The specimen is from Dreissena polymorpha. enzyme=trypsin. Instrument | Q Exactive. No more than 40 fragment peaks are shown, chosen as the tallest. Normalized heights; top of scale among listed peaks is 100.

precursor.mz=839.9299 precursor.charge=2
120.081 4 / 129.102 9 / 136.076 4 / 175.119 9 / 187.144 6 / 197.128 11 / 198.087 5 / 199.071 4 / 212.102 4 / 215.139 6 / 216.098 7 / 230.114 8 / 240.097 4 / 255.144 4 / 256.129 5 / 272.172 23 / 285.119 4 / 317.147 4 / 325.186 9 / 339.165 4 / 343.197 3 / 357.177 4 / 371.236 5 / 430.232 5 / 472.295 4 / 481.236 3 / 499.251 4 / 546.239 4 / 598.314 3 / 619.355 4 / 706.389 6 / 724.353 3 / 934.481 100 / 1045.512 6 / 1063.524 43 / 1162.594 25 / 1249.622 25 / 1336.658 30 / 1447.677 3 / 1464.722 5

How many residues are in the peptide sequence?
Residue count: 15.

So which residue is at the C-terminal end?
Residue: arginine (R).

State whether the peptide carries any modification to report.
Modifications to report: none.

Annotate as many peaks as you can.
ion	m/z
imm F	120.08
y1	175.12
a2	187.14
b2-H2O	197.13
internal-QS-H2O	198.09
internal-TQ-H2O	212.10
b2	215.14
internal-QS	216.10
internal-TQ	230.11
y2-NH3	255.14
y2	272.17
internal-TQS	317.15
b3-H2O	325.19
b3	343.20
y3	371.24
b4	430.23
b5-H2O	499.25
b6-H2O	598.31
y5	619.36
y6	706.39
y13-NH3^2+	724.35
y8	934.48
y9-H2O	1045.51
y9	1063.52
y10	1162.59
y11	1249.62
y12	1336.66
y13-NH3	1447.68
y13	1464.72

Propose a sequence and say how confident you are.
LTQSSVEPMSFTVPR 0.99

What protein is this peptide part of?
Coronin (DPMN_056137, A0A9D4CSN0), residues 333 to 347.

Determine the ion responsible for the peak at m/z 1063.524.
Ion y9 is the peak at m/z 1063.524: the last 9 residues (EPMSFTVPR), charge 1+.

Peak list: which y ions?
y1, y2, y3, y5, y6, y8, y9, y10, y11, y12 and y13.

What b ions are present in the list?
b2, b3 and b4.